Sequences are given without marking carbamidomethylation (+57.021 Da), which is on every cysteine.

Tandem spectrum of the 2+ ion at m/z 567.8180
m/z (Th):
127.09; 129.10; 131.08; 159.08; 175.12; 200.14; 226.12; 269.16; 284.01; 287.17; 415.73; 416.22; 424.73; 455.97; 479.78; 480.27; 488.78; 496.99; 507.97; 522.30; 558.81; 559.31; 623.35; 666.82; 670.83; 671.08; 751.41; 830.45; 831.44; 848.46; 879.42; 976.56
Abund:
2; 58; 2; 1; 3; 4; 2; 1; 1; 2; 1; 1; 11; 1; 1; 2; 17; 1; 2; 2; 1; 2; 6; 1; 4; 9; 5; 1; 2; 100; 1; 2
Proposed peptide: SAKPQTTVFR
Chance of being right: 0.99
PTMs: none | Error: +1.9 ppm | Share of listed intensity explained: 68% | Cleavages seen: 6 of 9 | Protein match: Kelch-like protein 15 (KLHL15, Q96M94) | Position in protein: 277-286 | Protein's organism: Homo sapiens | Measured neutral mass: 1133.621 Da | Residues the ladder does not order: S1-A2, T7-F9
Assigned peaks: y1 175.12, y4 522.30, y5 623.35, y6 751.41, y7 848.46, y7(2+) 424.73, y8 976.56, y8(2+) 488.78, b2 159.08, b3 287.17, y7-H2O 830.45, y7-NH3 831.44, y7-H2O(2+) 415.73, y7-NH3(2+) 416.22, y8-H2O(2+) 479.78, y8-NH3(2+) 480.27, b3-H2O 269.16, a2 131.08, parent-H2O(2+) 558.81, parent-NH3(2+) 559.31, internal AK 200.14, internal PQ 226.12

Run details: The sample material stems from Homo sapiens. Protease for the digest: trypsin. Fragmented using HCD.